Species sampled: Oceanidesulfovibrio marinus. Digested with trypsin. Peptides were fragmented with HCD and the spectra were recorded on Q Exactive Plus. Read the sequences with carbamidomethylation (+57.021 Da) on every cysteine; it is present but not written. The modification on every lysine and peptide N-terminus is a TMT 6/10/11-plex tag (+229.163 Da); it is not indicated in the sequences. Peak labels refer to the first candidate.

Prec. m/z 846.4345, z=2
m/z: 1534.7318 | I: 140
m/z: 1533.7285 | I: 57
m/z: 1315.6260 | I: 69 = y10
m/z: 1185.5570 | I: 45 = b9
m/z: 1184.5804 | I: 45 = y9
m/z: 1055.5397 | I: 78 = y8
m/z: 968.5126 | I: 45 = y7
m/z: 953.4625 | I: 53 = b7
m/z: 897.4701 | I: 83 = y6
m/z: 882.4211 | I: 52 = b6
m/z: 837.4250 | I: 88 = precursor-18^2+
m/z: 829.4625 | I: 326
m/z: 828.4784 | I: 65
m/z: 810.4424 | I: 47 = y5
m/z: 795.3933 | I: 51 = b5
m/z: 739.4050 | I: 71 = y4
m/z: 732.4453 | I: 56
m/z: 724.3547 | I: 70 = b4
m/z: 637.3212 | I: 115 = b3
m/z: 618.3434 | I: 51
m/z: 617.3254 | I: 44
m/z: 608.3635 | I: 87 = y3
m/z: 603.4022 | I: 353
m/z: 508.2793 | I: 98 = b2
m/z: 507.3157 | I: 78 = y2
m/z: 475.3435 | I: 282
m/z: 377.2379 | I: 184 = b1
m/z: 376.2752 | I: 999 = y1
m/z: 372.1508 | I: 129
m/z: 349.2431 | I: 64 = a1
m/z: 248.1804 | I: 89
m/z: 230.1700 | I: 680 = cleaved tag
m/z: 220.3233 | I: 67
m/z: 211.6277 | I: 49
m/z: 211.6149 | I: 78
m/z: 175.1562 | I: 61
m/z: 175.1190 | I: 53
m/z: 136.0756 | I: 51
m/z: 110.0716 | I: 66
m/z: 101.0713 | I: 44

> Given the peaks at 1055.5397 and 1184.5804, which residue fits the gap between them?
The gap comes to 129.0407. The residue that fits is glutamate (E), residue mass 129.0426.

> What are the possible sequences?
1. FMESASAMTMK, probability 99%

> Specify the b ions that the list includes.
b1, b2, b3, b4, b5, b6, b7 and b9.